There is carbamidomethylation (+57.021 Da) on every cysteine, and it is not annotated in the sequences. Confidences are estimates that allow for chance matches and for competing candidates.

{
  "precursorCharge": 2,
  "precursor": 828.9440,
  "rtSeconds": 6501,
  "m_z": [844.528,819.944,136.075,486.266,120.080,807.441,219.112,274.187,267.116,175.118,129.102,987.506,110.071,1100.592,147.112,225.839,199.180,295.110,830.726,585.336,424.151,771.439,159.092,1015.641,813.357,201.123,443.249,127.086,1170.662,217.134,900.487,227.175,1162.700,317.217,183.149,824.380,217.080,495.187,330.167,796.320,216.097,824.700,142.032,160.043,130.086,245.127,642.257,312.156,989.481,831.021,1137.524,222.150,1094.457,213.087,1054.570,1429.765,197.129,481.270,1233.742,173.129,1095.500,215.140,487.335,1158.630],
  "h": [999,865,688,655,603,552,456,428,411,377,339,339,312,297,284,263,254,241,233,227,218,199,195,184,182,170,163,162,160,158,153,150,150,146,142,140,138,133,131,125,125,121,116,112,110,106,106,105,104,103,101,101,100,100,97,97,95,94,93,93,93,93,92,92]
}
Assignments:
147.11 → y1 +K
317.22 → y3 +GL
844.53 → y8
1015.64 → y9 +K[Carbamyl]
1162.70 → y10 +F
1233.74 → y11 +A
295.11 → b2 +YM
424.15 → b3 +E
495.19 → b4 +A
642.26 → b5 +F
813.36 → b6 +K[Carbamyl]
129.10 → y1-H2O
130.09 → y1-NH3
796.32 → b6-NH3
267.12 → a2
819.94 → precursor-H2O^2+
585.34 → internal PFLGIG
120.08 → imm. F
136.08 → imm. Y
Match: YMEAFK[Carbamyl]PFLGIGLK, probability 90%
Mods: carbamylation on K6; Monoisotopic mass: 1655.8745 Da; Cleavages seen: 7 of 13; Measured neutral mass: 1655.873 Da

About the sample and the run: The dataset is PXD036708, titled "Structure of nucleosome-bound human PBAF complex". Taxon: Homo sapiens. The sample: strain: Expi293F; material: purified recombinant PBAF complex bound to acetylated nucleosome; treatment: DSS cross-linking with ADP-BeF3. Proteins were cut into peptides with trypsin. Data were collected with HCD fragmentation on Q Exactive.